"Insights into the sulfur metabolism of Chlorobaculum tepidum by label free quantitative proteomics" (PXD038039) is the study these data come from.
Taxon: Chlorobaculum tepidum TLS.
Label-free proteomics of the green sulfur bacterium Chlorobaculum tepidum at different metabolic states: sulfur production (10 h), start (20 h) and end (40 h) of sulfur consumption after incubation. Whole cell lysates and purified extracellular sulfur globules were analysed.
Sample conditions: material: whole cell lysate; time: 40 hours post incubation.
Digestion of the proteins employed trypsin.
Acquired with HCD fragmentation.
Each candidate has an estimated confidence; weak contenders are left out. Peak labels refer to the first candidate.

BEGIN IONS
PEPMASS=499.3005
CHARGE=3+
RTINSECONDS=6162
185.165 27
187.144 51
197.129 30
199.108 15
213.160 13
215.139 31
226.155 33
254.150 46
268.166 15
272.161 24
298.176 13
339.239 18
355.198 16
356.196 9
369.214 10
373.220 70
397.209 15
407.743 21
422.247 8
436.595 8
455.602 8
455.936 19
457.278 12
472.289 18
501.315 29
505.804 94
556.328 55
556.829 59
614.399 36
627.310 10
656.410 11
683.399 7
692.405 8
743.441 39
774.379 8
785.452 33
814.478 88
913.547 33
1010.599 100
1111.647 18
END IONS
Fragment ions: 373.220: y_3+; 501.315: y_4+; 614.399: y_5+; 743.441: y_6+; 814.478: y_7+; 407.743: y_7++; 913.547: y_8+; 457.278: y_8++; 1010.599: y_9+; 505.804: y_9++; 1111.647: y_10+; 556.328: y_10++; 272.161: b_3+; 356.196: y_3-NH3+; 254.150: b_3-H2O+; 187.144: int. TI-CO; 197.129: int. PV; 199.108: int. TP; 215.139: int. TI; 226.155: int. KP; 268.166: int. PVA; 298.176: int. TPV; 339.239: int. LKP; 369.214: int. TPVA; 397.209: int. PVAE; 556.829: y_10++ isotope
Proposed sequence: LGTITPVAELKPTR
Certainty: 0.99
Modifications: none
Formula: C67H118N18O20
Mass error: +1.8 ppm
Intensity explained: 83%
Source protein: DNA ligase (ligA, Q8KF74)
Position in protein: 341-354
Organism: Chlorobaculum tepidum
Measured neutral mass: 1494.880 Da